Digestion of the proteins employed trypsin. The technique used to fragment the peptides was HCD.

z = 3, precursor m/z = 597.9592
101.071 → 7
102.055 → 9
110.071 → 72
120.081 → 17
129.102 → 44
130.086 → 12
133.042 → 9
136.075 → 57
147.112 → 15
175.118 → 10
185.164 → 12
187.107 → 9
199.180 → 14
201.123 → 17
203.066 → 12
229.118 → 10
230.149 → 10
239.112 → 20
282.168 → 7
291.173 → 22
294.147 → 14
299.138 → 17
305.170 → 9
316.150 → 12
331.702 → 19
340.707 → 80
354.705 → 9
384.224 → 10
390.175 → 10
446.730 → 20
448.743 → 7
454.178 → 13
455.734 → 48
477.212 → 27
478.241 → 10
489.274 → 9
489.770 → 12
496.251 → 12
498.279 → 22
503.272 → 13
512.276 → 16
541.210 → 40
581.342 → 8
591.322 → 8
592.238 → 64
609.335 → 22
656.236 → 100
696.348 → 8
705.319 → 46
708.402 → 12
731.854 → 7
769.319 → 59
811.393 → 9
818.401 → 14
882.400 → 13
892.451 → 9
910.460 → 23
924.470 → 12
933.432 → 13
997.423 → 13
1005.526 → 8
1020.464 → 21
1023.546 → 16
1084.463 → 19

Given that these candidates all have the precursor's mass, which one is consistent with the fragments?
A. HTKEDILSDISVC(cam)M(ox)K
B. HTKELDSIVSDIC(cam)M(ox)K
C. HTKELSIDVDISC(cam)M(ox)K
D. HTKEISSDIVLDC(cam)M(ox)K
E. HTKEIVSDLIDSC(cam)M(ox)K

Option E, HTKEIVSDLIDSC(cam)M(ox)K.

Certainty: 0.99
Annotated peaks:
y_5	656.236
H immonium	110.071
y_5-CH4SO	592.238
y_6	769.319
b_8²⁺	455.734
y_6-CH4SO	705.319
y_1-H2O	129.102
y_4	541.210
y_4-CH4SO	477.212
b_8	910.460
b_5	609.335
y_9-CH4SO	1020.464
b_2	239.112
b_8-H2O²⁺	446.730
y_9	1084.463
internal DL-CO	201.123
b_9	1023.546
b_9²⁺	512.276
y_1	147.112
y_7-CH4SO	818.401
y_2	294.147
y_8	997.423
b_9-H2O²⁺	503.272
y_7	882.400
y_3	454.178
y_8-CH4SO	933.432
b_6	708.402
y_1-NH3	130.086
internal SD	203.066
b_4	496.251
internal SDL	316.150
b_4-H2O	478.241
y_2-CH4SO	230.149
internal DL	229.118
E immonium	102.055
b_5²⁺	305.170
internal VS	187.107
b_8-H2O	892.451
C(cam) immonium	133.042
b_6²⁺	354.705
a_5	581.342
b_5-H2O	591.322
b_9-H2O	1005.526